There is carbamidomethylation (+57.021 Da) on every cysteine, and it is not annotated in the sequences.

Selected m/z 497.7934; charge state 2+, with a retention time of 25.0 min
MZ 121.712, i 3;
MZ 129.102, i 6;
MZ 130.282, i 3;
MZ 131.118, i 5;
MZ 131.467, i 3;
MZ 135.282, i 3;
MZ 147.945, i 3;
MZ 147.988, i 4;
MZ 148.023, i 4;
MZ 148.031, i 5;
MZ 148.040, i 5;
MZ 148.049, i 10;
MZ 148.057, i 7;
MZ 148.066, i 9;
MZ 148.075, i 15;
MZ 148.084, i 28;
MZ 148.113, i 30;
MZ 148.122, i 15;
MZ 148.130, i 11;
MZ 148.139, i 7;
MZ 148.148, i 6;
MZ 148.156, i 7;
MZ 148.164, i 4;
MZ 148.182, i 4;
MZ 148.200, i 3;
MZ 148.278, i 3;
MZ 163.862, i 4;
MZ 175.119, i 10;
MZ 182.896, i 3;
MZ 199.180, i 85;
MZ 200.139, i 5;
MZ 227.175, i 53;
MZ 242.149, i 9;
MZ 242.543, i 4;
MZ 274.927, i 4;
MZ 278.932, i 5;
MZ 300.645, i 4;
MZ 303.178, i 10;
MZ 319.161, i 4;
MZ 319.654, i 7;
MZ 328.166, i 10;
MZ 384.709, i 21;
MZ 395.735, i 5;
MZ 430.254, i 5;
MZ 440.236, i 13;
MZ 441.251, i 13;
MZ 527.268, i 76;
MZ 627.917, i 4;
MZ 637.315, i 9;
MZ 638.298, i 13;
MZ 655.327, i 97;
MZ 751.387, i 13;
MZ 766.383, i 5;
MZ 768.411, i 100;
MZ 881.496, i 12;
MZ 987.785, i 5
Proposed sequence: LLIQSHQR, probability 99%
Chemical formula: C43H75N15O12 | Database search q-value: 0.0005 | Stretches of unproven order: none
Fragment assignments:
m/z 175.119: y1
m/z 303.178: y2
m/z 440.236: y3
m/z 527.268: y4
m/z 655.327: y5
m/z 328.166: y5²⁺
m/z 768.411: y6
m/z 384.709: y6²⁺
m/z 881.496: y7
m/z 441.251: y7²⁺
m/z 227.175: b2
m/z 637.315: y5-H2O
m/z 638.298: y5-NH3
m/z 319.161: y5-H2O²⁺
m/z 319.654: y5-NH3²⁺
m/z 751.387: y6-NH3
m/z 199.180: a2
m/z 242.149: int(IQ)

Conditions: Proteolytic enzyme: trypsin. These spectra were measured on Orbitrap Fusion.